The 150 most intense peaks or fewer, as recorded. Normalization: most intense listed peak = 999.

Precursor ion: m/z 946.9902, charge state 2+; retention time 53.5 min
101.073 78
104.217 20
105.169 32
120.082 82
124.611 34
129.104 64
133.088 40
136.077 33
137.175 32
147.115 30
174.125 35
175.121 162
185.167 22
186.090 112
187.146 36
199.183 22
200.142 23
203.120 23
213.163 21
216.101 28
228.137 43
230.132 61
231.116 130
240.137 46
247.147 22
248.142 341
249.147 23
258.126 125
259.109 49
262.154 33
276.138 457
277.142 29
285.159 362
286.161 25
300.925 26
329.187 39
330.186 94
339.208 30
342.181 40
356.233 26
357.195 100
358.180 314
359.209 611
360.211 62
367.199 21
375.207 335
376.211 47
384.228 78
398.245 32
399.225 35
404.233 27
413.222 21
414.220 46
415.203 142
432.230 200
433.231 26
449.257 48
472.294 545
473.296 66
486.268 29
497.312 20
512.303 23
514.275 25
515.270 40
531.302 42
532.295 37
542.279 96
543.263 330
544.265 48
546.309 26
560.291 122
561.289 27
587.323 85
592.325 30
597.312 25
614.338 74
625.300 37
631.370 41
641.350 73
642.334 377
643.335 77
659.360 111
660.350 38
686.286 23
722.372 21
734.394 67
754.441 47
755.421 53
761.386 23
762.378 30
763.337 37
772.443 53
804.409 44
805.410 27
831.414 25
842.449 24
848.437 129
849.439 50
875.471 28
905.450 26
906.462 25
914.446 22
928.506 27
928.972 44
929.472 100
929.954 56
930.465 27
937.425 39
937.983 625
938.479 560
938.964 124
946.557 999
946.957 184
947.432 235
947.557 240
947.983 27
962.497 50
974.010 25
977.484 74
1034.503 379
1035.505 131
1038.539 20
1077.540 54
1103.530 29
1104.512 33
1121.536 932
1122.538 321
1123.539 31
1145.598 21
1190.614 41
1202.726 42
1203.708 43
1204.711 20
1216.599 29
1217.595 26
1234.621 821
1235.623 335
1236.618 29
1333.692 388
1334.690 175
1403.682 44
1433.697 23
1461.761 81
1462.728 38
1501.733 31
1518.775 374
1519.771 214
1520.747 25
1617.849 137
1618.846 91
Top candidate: QFVGQVISGENFDLPSR [99%]
Modifications: none
Formula: C84H129N23O27
Theoretical neutral mass: 1891.9428 Da
Precursor error: +12.2 ppm
Bond coverage: 15 of 16
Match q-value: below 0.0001
Stretches of unproven order: Q1-F2
Annotation: 1121.54 [y10], 1234.62 [y11], 937.98 [precursor-H2O 2+], 359.21 [y3], 938.48 [precursor-H2O 2+ isotope], 472.29 [y4], 276.14 [b2], 1333.69 [y12], 1034.50 [y9], 642.33 [b6-NH3], 1518.78 [y14], 285.16 [int(VGQ)], 248.14 [a2], 375.21 [b3], 1235.62 [y11 isotope], 543.26 [b5-NH3], 1122.54 [y10 isotope], 358.18 [b3-NH3], 1519.77 [y14 isotope], 432.23 [b4], 1334.69 [y12 isotope], 175.12 [y1], 415.20 [b4-NH3], 1617.85 [y15], 1035.51 [y9 isotope], 848.44 [y7], 258.13 [b2-H2O], 560.29 [b5], 186.09 [int(GQ)], 659.36 [b6], 357.20 [b3-H2O], 542.28 [b5-H2O], 1618.85 [y15 isotope], 587.32 [y5], 120.08 [F immonium], 1461.76 [y13], 384.23 [int(VGQV)], 101.07 [a1], 643.34 [b6-NH3 isotope], 977.48 [y8], 641.35 [b6-H2O], 734.39 [y6], 473.30 [y4 isotope], 360.21 [y3 isotope], 755.42 [b7-NH3], 772.44 [b7], 849.44 [y7 isotope], 259.11 [b2-NH3], 544.27 [b5-NH3 isotope], 376.21 [b3 isotope], 754.44 [b7-H2O], 414.22 [b4-H2O], 1403.68 [b13-H2O], 228.14 [int(QV)], 342.18 [y3-NH3], 532.30 [a5], 262.15 [y2], 1104.51 [y10-NH3], 398.25 [int(GQVI)], 1123.54 [y10 2nd isotope], 277.14 [b2 isotope], 1103.53 [y10-H2O], 1236.62 [y11 2nd isotope], 404.23 [a4], 561.29 [b5 isotope], 433.23 [b4 isotope], 831.41 [y7-NH3], 286.16 [int(VGQ) isotope], 842.45 [b8-NH3], 249.15 [a2 isotope], 200.14 [int(QV-CO)], 185.17 [int(VI-CO)], 247.15 [int(FV)], 722.37 [y13-H2O 2+], 213.16 [int(VI)]

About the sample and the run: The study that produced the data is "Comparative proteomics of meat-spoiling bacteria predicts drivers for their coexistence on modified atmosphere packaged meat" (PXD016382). Recorded for this sample: material: bacterial cells; medium: meat simulation medium; time: exponential growth phase. The digest was prepared with trypsin. Instrument: Q Exactive HF-X; fragmentation: HCD.